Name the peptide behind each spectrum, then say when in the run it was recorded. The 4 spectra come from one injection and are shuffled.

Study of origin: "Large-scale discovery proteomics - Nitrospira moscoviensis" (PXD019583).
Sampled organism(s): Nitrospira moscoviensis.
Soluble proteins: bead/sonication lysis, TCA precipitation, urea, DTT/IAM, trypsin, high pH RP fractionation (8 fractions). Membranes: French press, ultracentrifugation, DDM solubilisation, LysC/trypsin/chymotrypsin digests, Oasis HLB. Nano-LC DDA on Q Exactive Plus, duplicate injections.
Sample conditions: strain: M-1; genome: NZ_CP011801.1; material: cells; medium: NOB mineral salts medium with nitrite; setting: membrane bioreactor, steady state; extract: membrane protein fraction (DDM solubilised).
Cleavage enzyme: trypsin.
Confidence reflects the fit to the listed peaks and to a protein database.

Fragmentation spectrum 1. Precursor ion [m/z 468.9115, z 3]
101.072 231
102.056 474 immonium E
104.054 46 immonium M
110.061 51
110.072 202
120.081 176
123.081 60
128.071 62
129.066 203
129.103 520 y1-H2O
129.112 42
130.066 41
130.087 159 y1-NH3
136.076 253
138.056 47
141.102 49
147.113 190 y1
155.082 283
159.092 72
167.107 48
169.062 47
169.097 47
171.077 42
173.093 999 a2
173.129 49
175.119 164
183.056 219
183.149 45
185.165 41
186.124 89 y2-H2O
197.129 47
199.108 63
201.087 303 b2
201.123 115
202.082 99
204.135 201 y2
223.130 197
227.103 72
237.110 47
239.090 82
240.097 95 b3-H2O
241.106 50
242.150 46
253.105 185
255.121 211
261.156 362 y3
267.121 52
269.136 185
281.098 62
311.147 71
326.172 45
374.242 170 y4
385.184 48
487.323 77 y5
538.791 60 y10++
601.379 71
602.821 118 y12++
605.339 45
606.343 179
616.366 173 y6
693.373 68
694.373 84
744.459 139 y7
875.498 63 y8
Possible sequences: {"AEGASNMKELLGGK": 0.99}
RT: 18.0 min

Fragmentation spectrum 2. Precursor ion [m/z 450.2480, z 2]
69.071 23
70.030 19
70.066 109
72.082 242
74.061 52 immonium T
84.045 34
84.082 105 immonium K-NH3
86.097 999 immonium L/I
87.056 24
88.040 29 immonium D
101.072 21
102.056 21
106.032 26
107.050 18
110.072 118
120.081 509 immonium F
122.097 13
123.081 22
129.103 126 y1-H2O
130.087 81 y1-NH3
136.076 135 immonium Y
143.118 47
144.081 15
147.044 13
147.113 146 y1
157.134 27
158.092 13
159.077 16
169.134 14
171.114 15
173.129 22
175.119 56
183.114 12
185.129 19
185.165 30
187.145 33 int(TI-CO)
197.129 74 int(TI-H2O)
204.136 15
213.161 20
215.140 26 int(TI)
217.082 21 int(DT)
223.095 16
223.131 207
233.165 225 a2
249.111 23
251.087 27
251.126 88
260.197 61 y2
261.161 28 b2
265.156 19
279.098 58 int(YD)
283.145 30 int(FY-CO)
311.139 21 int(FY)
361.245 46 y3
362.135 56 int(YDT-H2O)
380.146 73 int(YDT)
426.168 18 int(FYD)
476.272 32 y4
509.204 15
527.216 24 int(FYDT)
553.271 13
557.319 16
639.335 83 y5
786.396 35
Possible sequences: {"LFYDTIK": 0.99}
RT: 21.6 min

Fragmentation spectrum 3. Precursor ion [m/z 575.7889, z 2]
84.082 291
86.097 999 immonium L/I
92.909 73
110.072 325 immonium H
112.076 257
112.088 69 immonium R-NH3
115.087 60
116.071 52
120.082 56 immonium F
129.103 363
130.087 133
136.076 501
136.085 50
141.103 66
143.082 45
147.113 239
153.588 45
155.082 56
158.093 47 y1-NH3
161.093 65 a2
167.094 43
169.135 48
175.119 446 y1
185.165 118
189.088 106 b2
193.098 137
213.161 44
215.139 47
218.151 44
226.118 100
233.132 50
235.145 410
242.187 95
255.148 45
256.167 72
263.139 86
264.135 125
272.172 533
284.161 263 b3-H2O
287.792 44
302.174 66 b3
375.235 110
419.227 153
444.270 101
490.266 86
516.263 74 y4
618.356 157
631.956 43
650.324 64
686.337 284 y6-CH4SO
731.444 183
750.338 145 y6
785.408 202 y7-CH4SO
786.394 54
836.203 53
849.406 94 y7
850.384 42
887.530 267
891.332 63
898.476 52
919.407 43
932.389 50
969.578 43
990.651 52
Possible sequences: {"STIVSM(ox)GFHR": 0.99}
RT: 12.5 min

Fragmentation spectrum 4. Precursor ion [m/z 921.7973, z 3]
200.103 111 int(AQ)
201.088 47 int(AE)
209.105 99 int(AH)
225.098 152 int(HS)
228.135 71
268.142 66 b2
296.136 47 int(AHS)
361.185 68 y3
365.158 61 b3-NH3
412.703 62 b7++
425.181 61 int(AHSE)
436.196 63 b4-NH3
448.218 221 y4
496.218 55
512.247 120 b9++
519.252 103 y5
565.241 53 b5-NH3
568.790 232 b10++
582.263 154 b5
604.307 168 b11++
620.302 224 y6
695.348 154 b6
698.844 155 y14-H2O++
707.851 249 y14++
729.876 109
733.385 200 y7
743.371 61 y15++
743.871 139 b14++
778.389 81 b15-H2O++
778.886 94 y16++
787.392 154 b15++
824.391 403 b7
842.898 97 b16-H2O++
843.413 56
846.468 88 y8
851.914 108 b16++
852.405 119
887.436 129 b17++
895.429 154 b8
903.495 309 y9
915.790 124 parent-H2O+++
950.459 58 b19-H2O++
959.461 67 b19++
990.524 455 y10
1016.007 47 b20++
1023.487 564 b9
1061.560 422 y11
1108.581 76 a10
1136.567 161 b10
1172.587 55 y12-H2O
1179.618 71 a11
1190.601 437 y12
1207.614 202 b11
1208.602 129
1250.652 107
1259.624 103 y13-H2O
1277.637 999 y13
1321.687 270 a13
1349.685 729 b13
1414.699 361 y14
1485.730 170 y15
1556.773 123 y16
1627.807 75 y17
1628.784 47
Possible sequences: {"(pyro)-QRNAELEAQLAAAHSEASGLLTASGER": 0.99}
RT: 33.5 min